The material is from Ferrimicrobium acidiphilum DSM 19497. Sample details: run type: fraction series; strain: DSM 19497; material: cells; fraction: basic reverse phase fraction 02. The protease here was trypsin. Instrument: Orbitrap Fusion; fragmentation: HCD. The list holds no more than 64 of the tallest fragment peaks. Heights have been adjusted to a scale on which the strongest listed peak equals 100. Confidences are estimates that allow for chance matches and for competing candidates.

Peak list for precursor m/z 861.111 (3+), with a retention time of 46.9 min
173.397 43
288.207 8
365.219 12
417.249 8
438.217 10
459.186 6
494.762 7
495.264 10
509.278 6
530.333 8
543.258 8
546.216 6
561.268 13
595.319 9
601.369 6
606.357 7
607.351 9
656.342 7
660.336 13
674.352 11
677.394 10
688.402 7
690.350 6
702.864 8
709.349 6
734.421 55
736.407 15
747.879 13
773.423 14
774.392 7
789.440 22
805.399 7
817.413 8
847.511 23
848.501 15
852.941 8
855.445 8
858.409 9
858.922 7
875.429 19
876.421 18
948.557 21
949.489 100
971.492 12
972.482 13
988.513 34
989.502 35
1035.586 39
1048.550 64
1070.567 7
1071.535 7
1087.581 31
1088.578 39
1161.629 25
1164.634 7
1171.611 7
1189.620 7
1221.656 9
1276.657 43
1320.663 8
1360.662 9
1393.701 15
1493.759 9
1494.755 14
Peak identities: 365.219 is y_3; 606.357 is y_5; 677.394 is y_6; 734.421 is y_7; 847.511 is y_8; 948.557 is y_9; 1035.586 is y_10; 1164.634 is y_11; 1221.656 is y_12; 1393.701 is y_14; 1494.755 is y_15; 747.879 is y_15(2+); 690.350 is b_6; 875.429 is b_8; 988.513 is b_9; 1087.581 is b_10; 1360.662 is b_13; 660.336 is y_13-17(2+); 459.186 is b_4-17; 858.409 is b_8-17; 971.492 is b_9-17; 1070.567 is b_10-17; 1171.611 is b_11-17; 855.445 is parent-17(3+); 1088.578 is b_10 isotope
Call: YPNTTINAIVTGDGQ(+0.98)STLGALQAFK
Match probability: 99%
Also possible: none
PTMs: deamidation on Q15
Monoisotopic mass: 2580.3071 Da
Intensity explained: 40%
Cleavages seen: 14 of 24
Protein: Periplasmic binding protein domain-containing protein (FEAC_28220, A0A0D8FQN3)
Species: Ferrimicrobium acidiphilum
Observed mass: 2580.311 Da